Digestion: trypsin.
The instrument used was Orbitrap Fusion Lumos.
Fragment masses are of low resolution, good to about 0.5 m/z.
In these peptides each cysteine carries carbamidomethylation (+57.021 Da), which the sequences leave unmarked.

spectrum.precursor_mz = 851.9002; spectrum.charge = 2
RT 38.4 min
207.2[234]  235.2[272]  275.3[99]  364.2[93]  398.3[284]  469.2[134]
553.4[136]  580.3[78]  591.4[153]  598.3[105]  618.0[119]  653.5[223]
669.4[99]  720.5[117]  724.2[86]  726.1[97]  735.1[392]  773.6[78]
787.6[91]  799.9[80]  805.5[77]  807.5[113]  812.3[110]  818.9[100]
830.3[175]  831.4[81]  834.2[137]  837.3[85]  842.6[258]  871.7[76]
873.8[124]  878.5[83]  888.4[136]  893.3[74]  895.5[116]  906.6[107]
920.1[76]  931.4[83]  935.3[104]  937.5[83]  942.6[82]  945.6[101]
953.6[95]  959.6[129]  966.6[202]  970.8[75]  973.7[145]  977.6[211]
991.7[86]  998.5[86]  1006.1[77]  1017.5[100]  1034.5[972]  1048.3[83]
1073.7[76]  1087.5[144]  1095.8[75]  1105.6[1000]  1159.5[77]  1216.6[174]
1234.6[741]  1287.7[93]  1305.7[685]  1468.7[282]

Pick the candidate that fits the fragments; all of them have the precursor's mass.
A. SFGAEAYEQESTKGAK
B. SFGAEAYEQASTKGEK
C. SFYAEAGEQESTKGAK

Answer: C, SFYAEAGEQESTKGAK.

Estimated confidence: 0.99
Assigned peaks:
| m/z | ion |
|---|---|
| 207.2 | a2+ |
| 235.2 | b2+ |
| 275.3 | y3+ |
| 398.3 | b3+ |
| 469.2 | b4+ |
| 553.4 | y11++ |
| 580.3 | b5-H2O+ |
| 591.4 | y6+ |
| 598.3 | b5+ |
| 618.0 | y12++ |
| 653.5 | y13++ |
| 669.4 | b6+ |
| 720.5 | y7+ |
| 735.1 | y14++ |
| 837.3 | b8-H2O+ |
| 977.6 | y9+ |
| 1034.5 | y10+ |
| 1105.6 | y11+ |
| 1216.6 | y12-H2O+ |
| 1234.6 | y12+ |
| 1287.7 | y13-H2O+ |
| 1305.7 | y13+ |
| 1468.7 | y14+ |